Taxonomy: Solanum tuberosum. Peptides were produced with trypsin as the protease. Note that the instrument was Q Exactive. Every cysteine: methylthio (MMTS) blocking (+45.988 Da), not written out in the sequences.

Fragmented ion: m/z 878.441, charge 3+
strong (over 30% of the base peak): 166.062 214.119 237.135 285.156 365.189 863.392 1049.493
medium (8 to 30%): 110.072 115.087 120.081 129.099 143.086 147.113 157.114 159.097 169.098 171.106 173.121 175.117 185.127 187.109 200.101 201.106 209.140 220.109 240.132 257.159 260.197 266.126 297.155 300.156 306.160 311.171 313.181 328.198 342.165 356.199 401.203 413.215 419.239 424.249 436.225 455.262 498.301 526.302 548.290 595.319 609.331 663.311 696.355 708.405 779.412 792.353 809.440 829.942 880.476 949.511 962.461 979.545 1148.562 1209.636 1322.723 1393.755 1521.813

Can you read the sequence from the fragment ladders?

A neutral mass of 2632.301 Da follows from the precursor at m/z 878.441 with charge 3+.

From a start of water plus a proton (19.018), the y ions read from the C-terminal end:
y1 175.117: +156.099 = R
y2 306.160: +131.043 = M
y3 419.239: +113.079 = L/I
y4 548.290: +129.051 = E
y5 663.311: +115.021 = D
y6 792.353: +129.042 = E
y7 863.392: +71.039 = A
y8 962.461: +99.069 = V
y9 1049.493: +87.032 = S
y10 1148.562: +99.069 = V
From the end of the y ladder to the whole peptide (MH+): 1484.75 = an unresolved gap

b series, reading in from the N-terminus, initial value a proton (1.007):
b ion 214.119: +213.112 = tentatively G + R, or N + V, order unknown
b ion 285.156: +71.037 = A
b ion 356.199: +71.043 = A
b ion 413.215: +57.016 = G
b ion 526.302: +113.087 = L/I

From b 526.302, y 1148.562 and the neutral mass: 959.45 = an unresolved gap

Partial sequence: (213.112 Da)AAGL(959.45 Da)VSVAEDELMR. L = Leu or Ile.

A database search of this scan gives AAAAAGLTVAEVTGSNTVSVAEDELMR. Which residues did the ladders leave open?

Gap 213.112 -> AAA (213.111)
Gap 959.45 -> TVAEVTGSNT (959.456)
Its calculated mass is 2632.301 Da, and the precursor gives 2632.301.

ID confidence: 99%
Peak assignments: [(1049.493, "y9"), (863.392, "y7"), (214.119, "b3"), (285.156, "b4"), (548.290, "y4"), (175.117, "y1"), (792.353, "y6"), (962.461, "y8"), (609.331, "b8-H2O"), (356.199, "b5"), (1148.562, "y10"), (663.311, "y5"), (413.215, "b6"), (526.302, "b7"), (708.405, "b9-H2O"), (257.159, "a4"), (419.239, "y3"), (401.203, "int(TVAE)"), (300.156, "int(VAE)"), (115.087, "a2"), (328.198, "a5"), (306.160, "y2"), (498.301, "a7"), (200.101, "int(AAG)")]